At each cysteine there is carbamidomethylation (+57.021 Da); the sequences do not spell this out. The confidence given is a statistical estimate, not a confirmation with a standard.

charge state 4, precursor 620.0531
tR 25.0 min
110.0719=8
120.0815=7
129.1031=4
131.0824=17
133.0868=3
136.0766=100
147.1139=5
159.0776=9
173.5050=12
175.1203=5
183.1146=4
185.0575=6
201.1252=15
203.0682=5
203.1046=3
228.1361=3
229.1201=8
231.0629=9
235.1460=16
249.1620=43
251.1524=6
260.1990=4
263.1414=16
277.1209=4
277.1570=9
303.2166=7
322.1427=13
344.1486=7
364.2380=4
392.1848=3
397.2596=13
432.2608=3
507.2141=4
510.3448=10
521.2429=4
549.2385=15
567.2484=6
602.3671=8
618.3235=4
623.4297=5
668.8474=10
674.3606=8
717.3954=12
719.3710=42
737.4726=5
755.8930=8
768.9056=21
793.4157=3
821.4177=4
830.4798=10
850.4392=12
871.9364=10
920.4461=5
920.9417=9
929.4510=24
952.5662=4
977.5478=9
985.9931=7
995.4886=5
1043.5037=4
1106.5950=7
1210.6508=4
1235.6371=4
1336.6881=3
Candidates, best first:
1) YLDDIDTMYHEESQNLIHLK (secure, 99%)
Calculated mass: 2476.1580 Da
Share of listed intensity explained: 54%
Organism: Saccharomyces cerevisiae
Fragment assignments:
110.0719=8 = imm H
120.0815=7 = unknown
129.1031=4 = y1-H2O
131.0824=17 = unknown
133.0868=3 = unknown
136.0766=100 = imm Y
147.1139=5 = y1
159.0776=9 = unknown
173.5050=12 = unknown
175.1203=5 = unknown
183.1146=4 = unknown
185.0575=6 = unknown
201.1252=15 = internal LD-CO
203.0682=5 = internal DD-CO
203.1046=3 = unknown
228.1361=3 = internal NL
229.1201=8 = internal LD
231.0629=9 = internal DD
235.1460=16 = unknown
249.1620=43 = a2
251.1524=6 = internal IH
260.1990=4 = y2
263.1414=16 = unknown
277.1209=4 = unknown
277.1570=9 = b2
303.2166=7 = unknown
322.1427=13 = unknown
344.1486=7 = internal LDD
364.2380=4 = internal LIH
392.1848=3 = b3
397.2596=13 = y3
432.2608=3 = unknown
507.2141=4 = b4
510.3448=10 = y4
521.2429=4 = unknown
549.2385=15 = unknown
567.2484=6 = unknown
602.3671=8 = unknown
618.3235=4 = unknown
623.4297=5 = y5
668.8474=10 = unknown
674.3606=8 = y11++
717.3954=12 = unknown
719.3710=42 = unknown
737.4726=5 = y6
755.8930=8 = y12++
768.9056=21 = unknown
793.4157=3 = unknown
821.4177=4 = y13++
830.4798=10 = unknown
850.4392=12 = unknown
871.9364=10 = y14++
920.4461=5 = y15-H2O++
920.9417=9 = y15-NH3++
929.4510=24 = y15++
952.5662=4 = y8
977.5478=9 = unknown
985.9931=7 = y16++
995.4886=5 = unknown
1043.5037=4 = y17++
1106.5950=7 = unknown
1210.6508=4 = y10
1235.6371=4 = unknown
1336.6881=3 = unknown

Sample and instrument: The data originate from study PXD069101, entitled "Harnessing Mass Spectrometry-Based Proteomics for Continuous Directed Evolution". Sample origin: Saccharomyces cerevisiae. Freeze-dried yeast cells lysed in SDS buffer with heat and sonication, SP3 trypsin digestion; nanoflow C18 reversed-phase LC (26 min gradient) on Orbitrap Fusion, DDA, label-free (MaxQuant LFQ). The sample: method: nano C18 LC, Orbitrap Fusion DDA, label-free. The enzyme used for digestion was trypsin. Frag. method: HCD.